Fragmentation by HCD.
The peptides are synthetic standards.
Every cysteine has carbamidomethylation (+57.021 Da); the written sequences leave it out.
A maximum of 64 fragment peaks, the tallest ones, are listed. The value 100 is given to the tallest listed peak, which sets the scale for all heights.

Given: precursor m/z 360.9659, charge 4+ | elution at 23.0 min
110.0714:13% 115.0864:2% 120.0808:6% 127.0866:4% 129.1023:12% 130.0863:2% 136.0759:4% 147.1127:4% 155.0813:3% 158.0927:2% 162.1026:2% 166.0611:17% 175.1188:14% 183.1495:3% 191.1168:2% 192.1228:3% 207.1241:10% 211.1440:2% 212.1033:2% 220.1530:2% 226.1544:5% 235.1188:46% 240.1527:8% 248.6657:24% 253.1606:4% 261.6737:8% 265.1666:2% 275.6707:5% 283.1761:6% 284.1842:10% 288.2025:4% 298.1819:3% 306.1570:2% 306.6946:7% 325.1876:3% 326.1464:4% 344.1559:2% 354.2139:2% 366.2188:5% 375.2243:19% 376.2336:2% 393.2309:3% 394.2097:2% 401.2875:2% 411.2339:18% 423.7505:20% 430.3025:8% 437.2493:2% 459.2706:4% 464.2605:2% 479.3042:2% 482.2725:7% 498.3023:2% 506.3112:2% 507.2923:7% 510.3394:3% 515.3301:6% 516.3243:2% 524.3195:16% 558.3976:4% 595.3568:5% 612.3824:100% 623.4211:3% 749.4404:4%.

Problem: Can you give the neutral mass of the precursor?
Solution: Take the m/z, subtract 1.00728, multiply what remains by 4, and you get 1439.834 Da.

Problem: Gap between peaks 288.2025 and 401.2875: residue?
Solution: It works out to 113.0850, which fits leucine or isoleucine (L/I) (residue mass 113.0841).

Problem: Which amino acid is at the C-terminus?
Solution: It is arginine (R).

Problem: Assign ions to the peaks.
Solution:
- imm. H, 110.0714
- a2, 127.0866
- b2, 155.0813
- y1-NH3, 158.0927
- y1, 175.1188
- int. PH-CO, 207.1241
- int. PN, 212.1033
- int. PK, 226.1544
- int. PH, 235.1188
- b3-H2O, 265.1666
- b3, 283.1761
- y2, 288.2025
- b6²⁺, 298.1819
- int. APH, 306.1570
- y5²⁺, 306.6946
- int. PNI, 325.1876
- int. PKQ, 354.2139
- y6²⁺, 375.2243
- b4-NH3, 394.2097
- y3, 401.2875
- b4, 411.2339
- y7²⁺, 423.7505
- y8²⁺, 459.2706
- y4-NH3, 498.3023
- b5-H2O, 506.3112
- b5-NH3, 507.2923
- y4, 515.3301
- b5, 524.3195
- b6, 595.3568
- y5, 612.3824
- y6, 749.4404

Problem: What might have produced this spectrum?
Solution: GPKQLAPHPNIIR
Reliability: confident, 99%
Lower-ranked matches: none

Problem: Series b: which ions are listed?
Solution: b2, b3, b4, b5 and b6.

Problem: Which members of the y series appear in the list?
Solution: y1, y2, y3, y4, y5, y6, y7 and y8.